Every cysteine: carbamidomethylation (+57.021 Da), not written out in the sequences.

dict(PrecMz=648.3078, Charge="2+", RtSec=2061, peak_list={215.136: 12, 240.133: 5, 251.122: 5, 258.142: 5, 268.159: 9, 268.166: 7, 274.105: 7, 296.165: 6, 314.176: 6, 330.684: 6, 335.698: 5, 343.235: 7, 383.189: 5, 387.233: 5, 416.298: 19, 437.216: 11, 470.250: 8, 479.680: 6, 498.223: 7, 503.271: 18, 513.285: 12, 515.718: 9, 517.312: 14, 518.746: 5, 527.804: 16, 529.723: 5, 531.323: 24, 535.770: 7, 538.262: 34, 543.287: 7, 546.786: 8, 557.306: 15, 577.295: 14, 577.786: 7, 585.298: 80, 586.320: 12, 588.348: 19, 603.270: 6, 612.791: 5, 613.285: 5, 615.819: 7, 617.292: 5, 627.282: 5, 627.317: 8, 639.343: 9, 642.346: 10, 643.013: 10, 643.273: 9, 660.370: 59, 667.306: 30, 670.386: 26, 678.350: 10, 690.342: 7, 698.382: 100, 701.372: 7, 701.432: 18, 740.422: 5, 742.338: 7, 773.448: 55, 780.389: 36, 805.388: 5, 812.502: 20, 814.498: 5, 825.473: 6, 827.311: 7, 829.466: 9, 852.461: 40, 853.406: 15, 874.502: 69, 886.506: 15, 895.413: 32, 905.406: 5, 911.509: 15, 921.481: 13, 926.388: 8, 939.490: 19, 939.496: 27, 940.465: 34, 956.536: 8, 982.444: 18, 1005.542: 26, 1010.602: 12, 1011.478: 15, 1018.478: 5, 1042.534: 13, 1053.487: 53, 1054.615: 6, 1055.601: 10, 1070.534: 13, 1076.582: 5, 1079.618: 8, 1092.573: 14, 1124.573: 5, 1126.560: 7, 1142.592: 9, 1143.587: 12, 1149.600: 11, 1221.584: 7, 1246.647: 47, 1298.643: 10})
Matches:
  EIASDLETFDR	0.99
Elemental formula: C55H86N14O22
Mass error: -2.4 ppm
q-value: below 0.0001
Species: Caulobacter vibrioides
Precursor neutral mass: 1294.601 Da
Order taken from the database: E1-I2, F9-R11
Annotated peaks:
215.136 a2
296.165 b3-H2O
314.176 b3
383.189 b4-H2O
437.216 y3
498.223 b5-H2O
538.262 y4
667.306 y5
780.389 y6
895.413 y7
982.444 y8
1053.487 y9
Probably co-isolated: LREGELPGSMTLEDLKR [z=3] - y3 416.298, y4 531.323, b5 585.298, y5 660.370, b6 698.382, y6 773.448, b8 852.461, y7 874.502, b9 939.490, y8 1005.542, b10 1070.534, y9 1092.573, y10 1149.600, y11 1246.647

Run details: Species: Caulobacter vibrioides NA1000. Recorded for this sample: strain: NA1000; material: whole cells. The sample was digested using trypsin. The data come from timsTOF Pro.